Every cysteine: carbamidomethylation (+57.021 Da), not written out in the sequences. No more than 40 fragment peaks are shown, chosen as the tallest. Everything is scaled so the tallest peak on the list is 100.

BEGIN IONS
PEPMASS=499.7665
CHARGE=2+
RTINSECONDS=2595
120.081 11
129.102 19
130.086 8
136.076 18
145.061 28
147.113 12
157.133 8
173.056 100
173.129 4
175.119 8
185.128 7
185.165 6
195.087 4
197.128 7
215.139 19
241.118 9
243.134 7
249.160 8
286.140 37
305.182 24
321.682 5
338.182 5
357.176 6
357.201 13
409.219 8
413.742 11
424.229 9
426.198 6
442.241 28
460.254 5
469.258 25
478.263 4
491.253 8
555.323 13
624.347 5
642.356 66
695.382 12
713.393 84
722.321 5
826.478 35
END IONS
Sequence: (+43.01)-ELASLHGTK (prob. 0.90)
Mods: carbamylation on the N-terminus
Calculated mass: 997.5193 Da
Cleavages seen: 7 of 8
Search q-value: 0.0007
Fragment ions:
m/z 129.102: y1-H2O
m/z 130.086: y1-NH3
m/z 145.061: a1
m/z 147.113: y1
m/z 157.133: int. LA-CO
m/z 173.056: b1
m/z 185.128: int. LA
m/z 195.087: int. HG
m/z 286.140: b2
m/z 305.182: y3
m/z 321.682: y6++
m/z 338.182: int. SLH
m/z 357.176: b3
m/z 357.201: y7++
m/z 409.219: int. ASLH
m/z 413.742: y8++
m/z 424.229: y4-H2O
m/z 426.198: b4-H2O
m/z 442.241: y4
m/z 491.253: precursor-NH3++
m/z 555.323: y5
m/z 624.347: y6-H2O
m/z 642.356: y6
m/z 695.382: y7-H2O
m/z 713.393: y7
m/z 826.478: y8

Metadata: Sample conditions: organism: human gut microbiota; material: fecal microbes (stool). Enzyme used for proteolysis: trypsin. Precursors were fragmented using HCD; instrument: Orbitrap Fusion.